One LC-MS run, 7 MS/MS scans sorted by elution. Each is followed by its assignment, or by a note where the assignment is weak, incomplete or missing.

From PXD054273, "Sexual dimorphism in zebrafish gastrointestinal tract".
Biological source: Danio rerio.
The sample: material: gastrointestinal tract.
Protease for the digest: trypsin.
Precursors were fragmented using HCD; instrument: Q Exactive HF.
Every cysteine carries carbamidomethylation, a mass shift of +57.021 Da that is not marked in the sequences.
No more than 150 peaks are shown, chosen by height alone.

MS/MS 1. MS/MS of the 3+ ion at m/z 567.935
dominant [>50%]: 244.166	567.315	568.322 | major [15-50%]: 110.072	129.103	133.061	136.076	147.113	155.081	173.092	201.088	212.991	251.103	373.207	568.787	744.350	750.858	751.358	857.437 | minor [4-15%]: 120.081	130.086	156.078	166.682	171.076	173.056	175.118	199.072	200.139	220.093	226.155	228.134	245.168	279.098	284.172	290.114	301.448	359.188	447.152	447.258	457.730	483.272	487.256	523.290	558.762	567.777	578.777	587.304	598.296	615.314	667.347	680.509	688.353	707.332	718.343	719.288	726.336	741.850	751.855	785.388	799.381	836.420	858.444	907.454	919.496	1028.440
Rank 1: AESSGLKEDWDQAHK via the M+1 peak (very strong, 99%)
Molecular formula: C72H109N21O27; Monoisotopic mass: 1699.7802 Da; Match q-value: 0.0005; Source protein: Aminopeptidase NAALADL1 (naaladl1, A2BGQ8); Measured neutral mass: 1700.783 Da (M+1 peak)
Fragment assignments:
y1 147.11
y2 284.17
y4 483.27
y5 598.30
y8 1028.44
y9^2+ 578.78
y12^2+ 707.33
y13^2+ 750.86
b2 201.09
y1-H2O 129.10
y1-NH3 130.09
y13-H2O^2+ 741.85
a2 173.09
immonium H 110.07
y13^2+ M+1 751.36
y13^2+ M+2 751.86

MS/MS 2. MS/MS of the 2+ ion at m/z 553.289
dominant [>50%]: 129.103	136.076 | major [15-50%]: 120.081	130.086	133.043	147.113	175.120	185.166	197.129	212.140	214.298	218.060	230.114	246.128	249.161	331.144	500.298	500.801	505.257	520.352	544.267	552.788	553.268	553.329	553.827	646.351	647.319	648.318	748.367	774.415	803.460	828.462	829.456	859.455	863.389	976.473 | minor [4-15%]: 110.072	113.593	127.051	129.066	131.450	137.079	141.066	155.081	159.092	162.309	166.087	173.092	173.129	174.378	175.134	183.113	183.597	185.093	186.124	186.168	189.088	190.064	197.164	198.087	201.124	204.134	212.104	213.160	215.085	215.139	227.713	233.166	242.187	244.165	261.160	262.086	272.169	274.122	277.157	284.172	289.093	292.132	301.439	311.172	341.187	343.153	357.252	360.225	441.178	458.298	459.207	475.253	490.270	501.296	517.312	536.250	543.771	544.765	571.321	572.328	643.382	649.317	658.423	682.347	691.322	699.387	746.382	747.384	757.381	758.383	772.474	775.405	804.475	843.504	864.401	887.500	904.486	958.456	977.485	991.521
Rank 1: KLDSWDNVK via the M+1 peak (strong, 85%) / other (very weak, 15%)
Molecular formula: C49H77N13O16; Monoisotopic mass: 1103.5611 Da; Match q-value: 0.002; Source protein: Transmembrane protein 26 (tmem26a, A0A8M1Q715); Measured neutral mass: 1104.563 Da (M+1 peak)
Fragment assignments:
y1 147.11
y3 360.23
y4 475.25
y6 748.37
y7 863.39
y8 976.47
b2 242.19
b8 958.46
y1-H2O 129.10
y1-NH3 130.09
precursor^2+ 552.79
immonium W 159.09
y8 M+1 977.49

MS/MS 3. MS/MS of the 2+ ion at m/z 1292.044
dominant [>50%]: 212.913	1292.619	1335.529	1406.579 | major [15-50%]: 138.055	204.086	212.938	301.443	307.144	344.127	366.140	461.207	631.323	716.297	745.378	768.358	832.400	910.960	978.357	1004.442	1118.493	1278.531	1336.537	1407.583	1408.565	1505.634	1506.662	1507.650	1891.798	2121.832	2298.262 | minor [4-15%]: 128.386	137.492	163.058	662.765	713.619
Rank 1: ETMVCAGGDGVVAGCNGDSGGPLNCK via the M+1 peak (strong, 90%)
Molecular formula: C100H164N32O40S4; Monoisotopic mass: 2581.0665 Da; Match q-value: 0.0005; Source protein: Elastase 3 like isoform X1 (ela3l, A0A8M9QDY3); Measured neutral mass: 2582.073 Da (M+1 peak)
Fragment assignments:
y2 307.14
y5 631.32
y7 745.38
y8 832.40
y10 1004.44
y11 1118.49
y12 1278.53
y13 1335.53
y14 1406.58
y15 1505.63
y22 2121.83
b4 461.21
b10 978.36
b3-H2O 344.13
y13 M+1 1336.54
y14 M+1 1407.58

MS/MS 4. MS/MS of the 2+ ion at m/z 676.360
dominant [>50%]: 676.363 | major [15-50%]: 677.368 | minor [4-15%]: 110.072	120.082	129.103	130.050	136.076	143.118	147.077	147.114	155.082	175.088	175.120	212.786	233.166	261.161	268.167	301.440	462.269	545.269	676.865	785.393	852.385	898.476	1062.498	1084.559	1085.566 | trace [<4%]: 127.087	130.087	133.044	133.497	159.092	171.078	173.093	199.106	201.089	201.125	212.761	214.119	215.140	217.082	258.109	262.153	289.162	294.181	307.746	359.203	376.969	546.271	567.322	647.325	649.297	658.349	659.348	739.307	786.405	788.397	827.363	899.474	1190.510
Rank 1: PGIWIDTGIHSR (weak, 50%) / PGIWIDTGLHSR (weak, 50%)
These differ only by I and L, which have the same mass.
Measured neutral mass: 1350.705 Da
Fragment assignments, taking the likeliest candidate:
y1 175.12
y2 262.15
y7 785.39
y8 898.48
y9 1084.56
b2 155.08
b3 268.17
a2 127.09
precursor^2+ 676.36
immonium H 110.07
immonium W 159.09
precursor^2+ M+1 676.87
y8 M+1 899.47
y9 M+1 1085.57

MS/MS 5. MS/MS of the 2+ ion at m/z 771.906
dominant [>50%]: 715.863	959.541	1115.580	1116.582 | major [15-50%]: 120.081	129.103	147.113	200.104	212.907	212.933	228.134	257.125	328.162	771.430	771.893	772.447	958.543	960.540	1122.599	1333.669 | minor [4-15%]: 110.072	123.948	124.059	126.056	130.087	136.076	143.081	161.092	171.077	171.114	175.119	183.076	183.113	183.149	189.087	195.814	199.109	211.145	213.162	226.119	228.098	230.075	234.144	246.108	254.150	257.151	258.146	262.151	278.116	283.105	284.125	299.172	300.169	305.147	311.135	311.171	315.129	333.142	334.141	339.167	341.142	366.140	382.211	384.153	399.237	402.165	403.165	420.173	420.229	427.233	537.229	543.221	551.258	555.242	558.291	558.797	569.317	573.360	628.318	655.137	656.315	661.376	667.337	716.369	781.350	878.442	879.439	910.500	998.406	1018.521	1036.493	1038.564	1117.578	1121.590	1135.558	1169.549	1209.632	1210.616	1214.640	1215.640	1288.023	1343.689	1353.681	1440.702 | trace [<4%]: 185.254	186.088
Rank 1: AQGAVPADMGALLAEK via the M+1 peak (strong, 90%)
Molecular formula: C66H112N18O22S; Monoisotopic mass: 1540.7919 Da; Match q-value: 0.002; Source protein: Protein transport protein Sec31A (sec31a, Q7SYD5); Measured neutral mass: 1541.797 Da (M+1 peak)
Fragment assignments:
y1 147.11
y5 573.36
y10 1018.52
y11 1115.58
y11^2+ 558.29
y12 1214.64
b2 200.10
b3 257.13
b4 328.16
b5 427.23
y1-H2O 129.10
y1-NH3 130.09
y2-H2O 258.15
b2-NH3 183.08
b4-NH3 311.14
a4 300.17
a5 399.24
internal-GAV 228.13
internal-PAD 284.13
internal-PADMGA 543.22
y11^2+ M+1 558.80
y11 M+1 1116.58
y11 M+2 1117.58
y12 M+1 1215.64

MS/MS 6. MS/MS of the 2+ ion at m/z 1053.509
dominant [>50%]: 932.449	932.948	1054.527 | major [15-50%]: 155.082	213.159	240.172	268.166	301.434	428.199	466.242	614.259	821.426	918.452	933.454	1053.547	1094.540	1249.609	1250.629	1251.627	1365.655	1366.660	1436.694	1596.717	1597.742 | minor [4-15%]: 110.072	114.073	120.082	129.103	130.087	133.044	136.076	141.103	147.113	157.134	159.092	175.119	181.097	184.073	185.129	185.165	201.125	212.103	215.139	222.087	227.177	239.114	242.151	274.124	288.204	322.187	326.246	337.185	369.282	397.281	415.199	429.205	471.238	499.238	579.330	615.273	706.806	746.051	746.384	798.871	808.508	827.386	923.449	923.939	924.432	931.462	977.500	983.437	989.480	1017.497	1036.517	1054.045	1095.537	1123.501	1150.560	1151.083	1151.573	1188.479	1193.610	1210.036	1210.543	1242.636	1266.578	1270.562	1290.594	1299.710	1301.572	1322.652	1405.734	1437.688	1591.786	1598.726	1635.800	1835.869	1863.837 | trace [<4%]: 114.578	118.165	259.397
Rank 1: EIPGICAN[Deamidated]GVCINQIGSFR (very strong, 99%)
Molecular formula: C89H144N26O29S2; Monoisotopic mass: 2105.0034 Da; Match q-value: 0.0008; Measured neutral mass: 2105.003 Da
Fragment assignments:
y1 175.12
y2 322.19
y4 466.24
y5 579.33
y7 821.43
y9 1094.54
y10 1193.61
y11 1250.63
y12 1365.66
y13 1436.69
y14 1596.72
y14^2+ 798.87
y17^2+ 932.45
y17-H2O^2+ 923.45
y17-NH3^2+ 923.94
a2 215.14
internal-IPG 268.17
internal-PGIC 428.20
internal-PGICAN[Deamidated] 614.26
immonium F 120.08
immonium C(cam) 133.04
internal-PGIC M+1 429.21
y17^2+ M+1 932.95
y17^2+ M+2 933.45
y9 M+1 1095.54
y11 M+1 1251.63
y12 M+1 1366.66
y13 M+1 1437.69

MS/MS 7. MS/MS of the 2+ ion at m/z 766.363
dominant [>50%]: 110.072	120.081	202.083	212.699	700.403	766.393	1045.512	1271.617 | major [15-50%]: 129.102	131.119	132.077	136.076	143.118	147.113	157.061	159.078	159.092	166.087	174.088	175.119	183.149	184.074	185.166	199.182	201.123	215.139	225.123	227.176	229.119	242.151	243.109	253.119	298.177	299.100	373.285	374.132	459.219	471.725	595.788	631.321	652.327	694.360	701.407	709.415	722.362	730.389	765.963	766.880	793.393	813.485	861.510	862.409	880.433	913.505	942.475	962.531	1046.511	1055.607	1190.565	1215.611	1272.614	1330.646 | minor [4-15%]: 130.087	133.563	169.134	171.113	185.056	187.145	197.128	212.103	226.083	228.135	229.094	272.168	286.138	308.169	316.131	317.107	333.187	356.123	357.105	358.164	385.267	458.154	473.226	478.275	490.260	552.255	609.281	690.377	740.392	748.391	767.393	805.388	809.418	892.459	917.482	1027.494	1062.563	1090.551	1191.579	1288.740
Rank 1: NSDGIWEVHGIASF (very strong, 99%)
Molecular formula: C69H98N18O22; Monoisotopic mass: 1530.7103 Da; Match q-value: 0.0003; Source protein: Elastase 3 like isoform X1 (ela3l, A0A8M9QDY3); Measured neutral mass: 1530.711 Da
Fragment assignments:
y1 166.09
y2 253.12
y6 631.32
y7 730.39
y9 1045.51
y11 1215.61
y12 1330.65
b2 202.08
b3 317.11
b4 374.13
y9-H2O 1027.49
b2-H2O 184.07
b2-NH3 185.06
b3-H2O 299.10
b4-H2O 356.12
b4-NH3 357.11
b11-H2O 1190.57
b11-H2O^2+ 595.79
a2 174.09
internal-GIA 242.15
internal-DGI 286.14
internal-WEVH 552.26
immonium H 110.07
immonium F 120.08
immonium W 159.09
y9 M+1 1046.51